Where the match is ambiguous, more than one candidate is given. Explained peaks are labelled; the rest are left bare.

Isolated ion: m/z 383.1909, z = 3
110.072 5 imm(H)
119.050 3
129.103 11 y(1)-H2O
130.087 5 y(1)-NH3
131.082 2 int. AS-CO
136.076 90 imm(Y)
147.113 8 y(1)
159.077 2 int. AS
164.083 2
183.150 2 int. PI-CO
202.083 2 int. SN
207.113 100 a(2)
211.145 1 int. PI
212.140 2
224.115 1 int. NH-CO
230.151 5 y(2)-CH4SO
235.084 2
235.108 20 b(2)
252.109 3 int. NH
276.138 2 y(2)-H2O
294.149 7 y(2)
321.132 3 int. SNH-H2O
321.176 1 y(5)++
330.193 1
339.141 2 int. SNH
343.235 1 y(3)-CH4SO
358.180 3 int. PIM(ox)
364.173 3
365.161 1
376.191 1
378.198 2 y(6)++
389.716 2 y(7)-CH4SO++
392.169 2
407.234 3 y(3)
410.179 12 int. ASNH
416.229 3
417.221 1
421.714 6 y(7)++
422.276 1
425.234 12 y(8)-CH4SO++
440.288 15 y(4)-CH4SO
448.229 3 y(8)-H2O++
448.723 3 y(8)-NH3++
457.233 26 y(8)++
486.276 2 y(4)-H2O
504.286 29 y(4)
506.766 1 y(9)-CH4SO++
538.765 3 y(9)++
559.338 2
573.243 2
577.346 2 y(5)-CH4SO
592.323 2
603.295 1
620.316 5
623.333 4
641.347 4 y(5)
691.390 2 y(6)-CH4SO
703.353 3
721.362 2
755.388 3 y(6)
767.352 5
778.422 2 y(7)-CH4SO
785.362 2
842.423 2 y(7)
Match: AYASNHPIM(ox)K (99%)
PTMs: oxidation on M9; Precursor error: +1.5 ppm; Intensity explained: 89%; Bonds covered: 9 of 9; Protein match: Carboxypeptidase D (CPD, O75976); Location: 294-303; Taxon: Homo sapiens; Precursor neutral mass: 1146.551 Da; Order not shown by the fragments: none

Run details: Material from Homo sapiens was analysed. Enzyme: trypsin. Fragmentation = HCD.